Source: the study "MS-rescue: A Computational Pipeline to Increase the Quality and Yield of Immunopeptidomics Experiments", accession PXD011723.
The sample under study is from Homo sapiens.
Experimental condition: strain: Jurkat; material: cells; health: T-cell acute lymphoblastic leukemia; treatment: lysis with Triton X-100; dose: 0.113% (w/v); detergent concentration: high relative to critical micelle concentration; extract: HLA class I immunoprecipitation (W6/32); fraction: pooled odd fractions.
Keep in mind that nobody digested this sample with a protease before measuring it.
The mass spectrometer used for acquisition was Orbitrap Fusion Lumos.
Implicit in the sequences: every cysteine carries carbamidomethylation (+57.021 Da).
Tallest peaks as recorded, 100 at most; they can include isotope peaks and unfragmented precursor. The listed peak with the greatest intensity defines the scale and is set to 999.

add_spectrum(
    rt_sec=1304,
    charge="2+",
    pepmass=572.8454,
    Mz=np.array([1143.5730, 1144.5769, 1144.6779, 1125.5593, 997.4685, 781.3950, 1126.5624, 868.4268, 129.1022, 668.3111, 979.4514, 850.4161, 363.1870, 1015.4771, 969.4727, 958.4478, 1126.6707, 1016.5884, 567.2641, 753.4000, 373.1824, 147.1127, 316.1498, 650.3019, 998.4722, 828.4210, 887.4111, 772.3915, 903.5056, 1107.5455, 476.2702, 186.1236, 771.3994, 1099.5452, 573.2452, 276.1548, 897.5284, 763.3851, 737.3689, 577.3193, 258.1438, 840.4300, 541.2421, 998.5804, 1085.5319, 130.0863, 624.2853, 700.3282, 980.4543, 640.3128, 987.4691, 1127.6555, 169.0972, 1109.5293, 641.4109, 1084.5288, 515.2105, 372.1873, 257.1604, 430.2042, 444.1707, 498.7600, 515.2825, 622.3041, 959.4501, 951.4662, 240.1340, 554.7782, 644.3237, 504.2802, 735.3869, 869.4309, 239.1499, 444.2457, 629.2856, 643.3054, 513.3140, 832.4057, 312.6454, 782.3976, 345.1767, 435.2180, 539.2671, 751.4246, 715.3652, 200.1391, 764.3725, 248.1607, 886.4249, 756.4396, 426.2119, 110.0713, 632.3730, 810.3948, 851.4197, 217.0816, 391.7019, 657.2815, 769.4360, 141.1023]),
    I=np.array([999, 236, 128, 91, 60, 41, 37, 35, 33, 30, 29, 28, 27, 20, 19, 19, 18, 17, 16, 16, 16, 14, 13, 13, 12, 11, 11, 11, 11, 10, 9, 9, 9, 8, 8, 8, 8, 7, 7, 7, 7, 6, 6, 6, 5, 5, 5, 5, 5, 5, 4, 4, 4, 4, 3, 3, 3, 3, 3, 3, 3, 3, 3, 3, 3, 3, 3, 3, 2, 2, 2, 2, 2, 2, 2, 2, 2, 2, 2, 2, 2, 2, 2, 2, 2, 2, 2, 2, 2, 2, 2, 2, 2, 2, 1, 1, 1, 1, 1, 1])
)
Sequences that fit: {"KLFDKHKTK": "90%"}
Monoisotopic mass: 1143.6764 Da
Share of listed intensity explained: 11%
Cleavages seen: 8 of 8
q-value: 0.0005
Source protein: Diacylglycerol O-acyltransferase 2 (DGAT2, Q96PD7)
Position in protein: 368-376
Protein's organism: Homo sapiens
Measured neutral mass: 1143.676 Da
What each peak is: 1144.6779 = precursor; 129.1022 = y1-H2O; 1016.5884 = y8; 147.1127 = y1; 903.5056 = y7; 897.5284 = b7; 998.5804 = b8; 130.0863 = y1-NH3; 641.4109 = y5; 257.1604 = y4 2+; 504.2802 = b4; 513.3140 = y4; 751.4246 = b6-H2O; 248.1607 = y2; 756.4396 = y6; 110.0713 = imm. H; 632.3730 = b5; 769.4360 = b6
Likely also present: RTDGHTLSEK (2+, m/z 572.29): 276.1548 = y2; 363.1870 = y3; 373.1824 = b3; 430.2042 = b4; 476.2702 = y4; 567.2641 = b5; 577.3193 = y5; 668.3111 = b6; 771.3994 = y7; 781.3950 = b7; 868.4268 = b8; 886.4249 = y8; 987.4691 = y9; 997.4685 = b9